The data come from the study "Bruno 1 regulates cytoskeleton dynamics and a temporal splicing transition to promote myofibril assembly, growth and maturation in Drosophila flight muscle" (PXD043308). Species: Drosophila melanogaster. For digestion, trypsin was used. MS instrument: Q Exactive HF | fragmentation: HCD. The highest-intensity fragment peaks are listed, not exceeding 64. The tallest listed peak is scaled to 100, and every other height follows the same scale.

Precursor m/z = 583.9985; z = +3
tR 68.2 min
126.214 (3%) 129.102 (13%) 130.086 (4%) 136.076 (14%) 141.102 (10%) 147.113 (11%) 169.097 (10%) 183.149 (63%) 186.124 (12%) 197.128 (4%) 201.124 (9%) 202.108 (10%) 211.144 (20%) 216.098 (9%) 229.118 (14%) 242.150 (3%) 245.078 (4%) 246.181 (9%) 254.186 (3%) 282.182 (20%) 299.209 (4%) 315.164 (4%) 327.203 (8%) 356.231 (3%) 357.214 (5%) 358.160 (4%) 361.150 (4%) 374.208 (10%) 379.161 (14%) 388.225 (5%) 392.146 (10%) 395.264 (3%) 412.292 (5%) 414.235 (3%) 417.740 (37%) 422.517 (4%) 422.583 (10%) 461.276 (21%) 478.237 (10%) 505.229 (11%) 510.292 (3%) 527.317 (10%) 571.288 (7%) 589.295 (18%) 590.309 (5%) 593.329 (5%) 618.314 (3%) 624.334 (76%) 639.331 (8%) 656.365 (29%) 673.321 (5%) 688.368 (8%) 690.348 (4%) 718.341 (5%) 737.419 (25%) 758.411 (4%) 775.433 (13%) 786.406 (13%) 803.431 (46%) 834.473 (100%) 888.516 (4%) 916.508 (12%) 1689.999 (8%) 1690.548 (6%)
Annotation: 147.113 y1 +K, 246.181 y2 +V, 461.276 y4 +SQ, 624.334 y5 +Y, 737.419 y6 +I, 834.473 y7 +P, 417.740 y7^2, 299.209 b2 +IK[Carbamidomethyl], 412.292 b3 +L, 527.317 b4 +D, 656.365 b5 +E, 803.431 b6 +F, 916.508 b7 +L, 129.102 y1-H2O, 130.086 y1-NH3, 356.231 y3-H2O, 357.214 y3-NH3, 282.182 b2-NH3, 141.102 b2-H2O^2, 395.264 b3-NH3, 510.292 b4-NH3, 639.331 b5-NH3, 786.406 b6-NH3, 775.433 a6, 888.516 a7, 183.149 int. LP-CO, 201.124 int. LD-CO, 211.144 int. LP, 216.098 int. SQ, 229.118 int. LD, 245.078 int. DE, 315.164 int. SQV, 358.160 int. LDE, 361.150 int. YSQ-H2O, 374.208 int. PIY, 379.161 int. YSQ, 392.146 int. DEF, 414.235 int. K[Carbamidomethyl]LD, 505.229 int. LDEF, 589.295 int. PIYSQ, 688.368 int. PIYSQV, 136.076 imm(Y)
Possible identities:
  IK[Carbamidomethyl]LDEFLPIYSQVK (toss-up, 60%)
  [Carbamidomethyl]-IKLDEFLPIYSQVK (long shot, 10%)
Positional isomers that this scan does not fully resolve.